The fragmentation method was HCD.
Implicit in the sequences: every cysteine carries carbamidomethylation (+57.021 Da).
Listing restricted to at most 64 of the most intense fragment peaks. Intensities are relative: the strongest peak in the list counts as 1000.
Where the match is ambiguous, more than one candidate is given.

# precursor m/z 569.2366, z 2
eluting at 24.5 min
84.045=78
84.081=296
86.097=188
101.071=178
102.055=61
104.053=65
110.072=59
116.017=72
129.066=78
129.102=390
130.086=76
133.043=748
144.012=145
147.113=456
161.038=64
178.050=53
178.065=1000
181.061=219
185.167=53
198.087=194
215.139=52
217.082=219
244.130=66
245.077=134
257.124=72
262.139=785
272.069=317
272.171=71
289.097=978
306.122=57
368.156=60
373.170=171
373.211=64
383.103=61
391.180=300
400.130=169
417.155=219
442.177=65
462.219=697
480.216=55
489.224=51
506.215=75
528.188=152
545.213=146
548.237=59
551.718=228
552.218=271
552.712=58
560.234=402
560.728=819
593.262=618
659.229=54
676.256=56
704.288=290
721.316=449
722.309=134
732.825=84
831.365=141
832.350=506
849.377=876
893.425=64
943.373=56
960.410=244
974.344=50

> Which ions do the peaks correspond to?
147.113 is y1 +K; 262.139 is y2 +D; 391.180 is y3 +E; 462.219 is y4 +A; 593.262 is y5 +M; 721.316 is y6 +Q; 849.377 is y7 +Q; 489.224 is y8++ +Q; 289.097 is b2 +CQ; 417.155 is b3 +Q; 545.213 is b4 +Q; 676.256 is b5 +M; 129.102 is y1-H2O; 130.086 is y1-NH3; 244.130 is y2-H2O; 373.170 is y3-H2O; 704.288 is y6-NH3; 831.365 is y7-H2O; 832.350 is y7-NH3; 960.410 is y8-NH3; 480.216 is y8-H2O++; 272.069 is b2-NH3; 400.130 is b3-NH3; 528.188 is b4-NH3; 659.229 is b5-NH3; 974.344 is b8-NH3; 133.043 is a1; 560.234 is parent-H2O++; 560.728 is parent-NH3++; 217.082 is int. ED-CO; 245.077 is int. ED; 257.124 is int. QQ; 84.045 is immonium E-H2O; 84.081 is immonium K-NH3; 101.071 is immonium Q; 102.055 is immonium E; 104.053 is immonium M

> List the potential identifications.
CQQQMAEDK - 0.99

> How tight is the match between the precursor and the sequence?
The calculated m/z equals 569.2368; accordingly, the error equals -0.3 ppm.